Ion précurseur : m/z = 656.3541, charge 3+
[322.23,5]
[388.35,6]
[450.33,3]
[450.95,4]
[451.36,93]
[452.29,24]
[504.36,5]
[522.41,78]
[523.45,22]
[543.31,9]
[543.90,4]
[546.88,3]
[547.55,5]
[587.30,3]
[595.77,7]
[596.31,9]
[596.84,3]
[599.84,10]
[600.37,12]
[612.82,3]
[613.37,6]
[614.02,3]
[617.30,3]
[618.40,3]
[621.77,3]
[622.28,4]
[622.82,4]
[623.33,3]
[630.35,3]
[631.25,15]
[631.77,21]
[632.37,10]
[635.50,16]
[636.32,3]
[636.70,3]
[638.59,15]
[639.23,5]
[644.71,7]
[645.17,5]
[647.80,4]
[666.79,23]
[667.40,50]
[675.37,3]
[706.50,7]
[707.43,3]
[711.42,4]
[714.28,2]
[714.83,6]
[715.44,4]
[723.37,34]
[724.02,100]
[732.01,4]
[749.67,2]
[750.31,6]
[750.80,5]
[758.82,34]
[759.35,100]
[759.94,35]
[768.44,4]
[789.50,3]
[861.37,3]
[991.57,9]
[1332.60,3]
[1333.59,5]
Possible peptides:
  QTDDAQLAEAFAALAK[+304.2071] [0.60]
Observed mass: 1966.040 Da
Assigned peaks:
- y(1), 451.36
- y(2), 522.41
- y(3), 635.50
- y(4), 706.50
- b(11)^2, 595.77
- b(12)^2, 631.77
- b(13), 1332.60
- b(13)^2, 666.79
- b(14)^2, 723.37
- b(15)^2, 759.35
- y(2)-H2O, 504.36
- y(1) iso1, 452.29
- y(2) iso1, 523.45
- y(3) iso1, 636.32
- y(4) iso1, 707.43

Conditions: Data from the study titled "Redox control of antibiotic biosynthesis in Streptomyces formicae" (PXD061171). Species of origin: Streptomyces formicae. The proteins were cleaved with trypsin. Instrument and fragmentation method: Orbitrap Eclipse, CID. Fragment tolerance: 0.5 m/z.